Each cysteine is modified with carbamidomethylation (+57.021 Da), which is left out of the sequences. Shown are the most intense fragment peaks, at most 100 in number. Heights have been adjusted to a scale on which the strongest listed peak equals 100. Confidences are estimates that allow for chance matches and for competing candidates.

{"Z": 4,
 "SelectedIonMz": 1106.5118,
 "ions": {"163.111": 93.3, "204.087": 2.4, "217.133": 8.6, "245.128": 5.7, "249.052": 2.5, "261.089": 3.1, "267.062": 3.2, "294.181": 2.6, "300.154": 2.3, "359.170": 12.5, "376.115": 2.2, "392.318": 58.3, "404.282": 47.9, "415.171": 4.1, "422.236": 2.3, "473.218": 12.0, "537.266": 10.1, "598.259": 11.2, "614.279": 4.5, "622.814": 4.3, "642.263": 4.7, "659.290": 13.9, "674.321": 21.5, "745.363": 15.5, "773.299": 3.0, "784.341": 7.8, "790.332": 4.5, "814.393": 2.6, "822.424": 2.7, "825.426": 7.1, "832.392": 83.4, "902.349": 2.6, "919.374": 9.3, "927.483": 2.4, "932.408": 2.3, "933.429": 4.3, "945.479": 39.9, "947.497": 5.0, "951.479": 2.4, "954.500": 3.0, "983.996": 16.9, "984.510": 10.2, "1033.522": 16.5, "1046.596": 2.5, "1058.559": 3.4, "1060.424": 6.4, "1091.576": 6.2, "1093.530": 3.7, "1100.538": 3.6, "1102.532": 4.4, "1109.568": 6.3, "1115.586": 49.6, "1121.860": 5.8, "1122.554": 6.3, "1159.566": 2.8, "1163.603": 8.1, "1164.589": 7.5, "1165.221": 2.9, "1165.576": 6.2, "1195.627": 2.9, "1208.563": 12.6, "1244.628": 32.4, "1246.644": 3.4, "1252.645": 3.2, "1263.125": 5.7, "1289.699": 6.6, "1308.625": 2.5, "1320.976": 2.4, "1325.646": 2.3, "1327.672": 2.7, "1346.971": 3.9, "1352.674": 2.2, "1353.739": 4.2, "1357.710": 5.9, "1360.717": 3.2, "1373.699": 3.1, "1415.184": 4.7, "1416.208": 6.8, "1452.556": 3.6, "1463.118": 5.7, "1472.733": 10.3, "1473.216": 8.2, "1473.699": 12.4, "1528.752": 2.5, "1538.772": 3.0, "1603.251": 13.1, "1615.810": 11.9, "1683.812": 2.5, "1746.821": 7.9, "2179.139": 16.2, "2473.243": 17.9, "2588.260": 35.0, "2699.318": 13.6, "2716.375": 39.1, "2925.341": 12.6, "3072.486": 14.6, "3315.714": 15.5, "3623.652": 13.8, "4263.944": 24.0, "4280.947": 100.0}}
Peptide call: AAPFNNWMESAMEDLQDM(ox)FIVHTIEEIEGLISAHDQFK (prob. 0.80); alternatively AAPFNNWMESAM(ox)EDLQDMFIVHTIEEIEGLISAHDQFK (prob. 0.15)
The peaks do not settle the modification site.
Protein: Alpha-actinin-4 (ACTN4, O43707); Residues: 537-574; Taxon: Homo sapiens; Neutral mass: 4422.018 Da
Ions assigned, assuming the first: {"int(PF-CO)": 217.13, "int(PF)": 245.13, "int(ME)": 261.09, "y_2": 294.18, "int(IEG)": 300.15, "int(PFN)": 359.17, "int(MED)": 376.12, "int(NNW)": 415.17, "y_3": 422.24, "y_4": 537.27, "b_6-NH3": 598.26, "y_11 2+": 622.81, "int(PFNNW)": 659.29, "y_5": 674.32, "y_6": 745.36, "b_7-NH3": 784.34, "int(PFNNWM)": 790.33, "y_7-H2O": 814.39, "y_7": 832.39, "b_8": 932.41, "y_8": 945.48, "y_17 2+": 984.00, "y_18 2+": 1033.52, "y_9": 1058.56, "y_10": 1115.59, "y_20 2+": 1163.60, "y_11": 1244.63, "y_12": 1357.71, "y_25 2+": 1472.73, "y_26-NH3 2+": 1528.75, "y_14": 1615.81, "y_19": 2179.14, "y_21": 2473.24, "y_22": 2588.26, "y_23-NH3": 2699.32, "y_36-NH3": 4263.94, "y_36": 4280.95}

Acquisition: The analysed material came from Homo sapiens. Sample conditions: material: kidney glomeruli (laser-microdissected, FFPE biopsy); clinical group: minimal change disease. The peptides result from digestion with trypsin. Instrument used: Q Exactive.